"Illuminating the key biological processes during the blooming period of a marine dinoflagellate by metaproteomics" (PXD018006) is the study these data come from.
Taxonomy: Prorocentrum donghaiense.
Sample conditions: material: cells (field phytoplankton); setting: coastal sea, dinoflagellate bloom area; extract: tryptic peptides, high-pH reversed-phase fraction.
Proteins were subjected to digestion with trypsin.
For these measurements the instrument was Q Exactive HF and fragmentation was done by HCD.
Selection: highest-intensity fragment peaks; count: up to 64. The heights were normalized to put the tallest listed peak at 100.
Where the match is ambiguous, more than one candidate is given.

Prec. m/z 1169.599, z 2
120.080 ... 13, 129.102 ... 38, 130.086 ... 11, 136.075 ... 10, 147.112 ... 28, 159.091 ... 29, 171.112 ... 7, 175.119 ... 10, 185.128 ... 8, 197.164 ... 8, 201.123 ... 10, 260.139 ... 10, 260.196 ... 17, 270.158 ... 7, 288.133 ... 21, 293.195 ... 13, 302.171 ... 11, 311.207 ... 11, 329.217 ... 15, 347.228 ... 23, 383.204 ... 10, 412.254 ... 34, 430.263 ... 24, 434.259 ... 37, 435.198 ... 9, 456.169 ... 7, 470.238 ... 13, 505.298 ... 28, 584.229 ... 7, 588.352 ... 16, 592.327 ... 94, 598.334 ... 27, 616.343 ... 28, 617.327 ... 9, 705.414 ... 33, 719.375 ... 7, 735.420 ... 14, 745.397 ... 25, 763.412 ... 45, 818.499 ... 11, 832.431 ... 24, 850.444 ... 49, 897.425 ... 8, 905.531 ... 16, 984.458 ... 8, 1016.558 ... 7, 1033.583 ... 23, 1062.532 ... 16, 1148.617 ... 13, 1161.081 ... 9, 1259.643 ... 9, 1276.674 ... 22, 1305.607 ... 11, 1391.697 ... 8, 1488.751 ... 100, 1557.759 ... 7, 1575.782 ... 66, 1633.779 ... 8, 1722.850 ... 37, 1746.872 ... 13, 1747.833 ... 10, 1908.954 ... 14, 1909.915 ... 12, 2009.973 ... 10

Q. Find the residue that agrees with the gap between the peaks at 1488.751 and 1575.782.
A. Gap 87.031: serine (S), residue mass 87.032.

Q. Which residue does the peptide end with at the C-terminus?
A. Residue: lysine (K).

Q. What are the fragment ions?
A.
Imm-F	120.080
y1-H2O	129.102
y1-NH3	130.086
y1	147.112
Imm-W	159.091
internal SL	201.123
internal TW-CO	260.139
y2	260.196
internal TW	288.133
internal SLT	302.171
b3-H2O	311.207
b3	329.217
y3	347.228
b4-H2O	412.254
b4	430.263
y4	434.259
internal TWF	435.198
internal PDQD	456.169
y5	505.298
internal PDQDQ	584.229
a5	588.352
y6	592.327
b5-H2O	598.334
b5	616.343
y7	705.414
a6	735.420
b6-H2O	745.397
b6	763.412
y8	818.499
b7-H2O	832.431
b7	850.444
y9	905.531
y10-NH3	1016.558
y10	1033.583
b9	1062.532
y11	1148.617
precursor-NH3++	1161.081
y12-NH3	1259.643
y12	1276.674
b11	1305.607
y13	1391.697
y14	1488.751
y15-H2O	1557.759
y15	1575.782
b14	1633.779
y16	1722.850
b15	1746.872
y18	2009.973

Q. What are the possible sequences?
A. KSLTWFSPDQDQSLISASSLK (confident)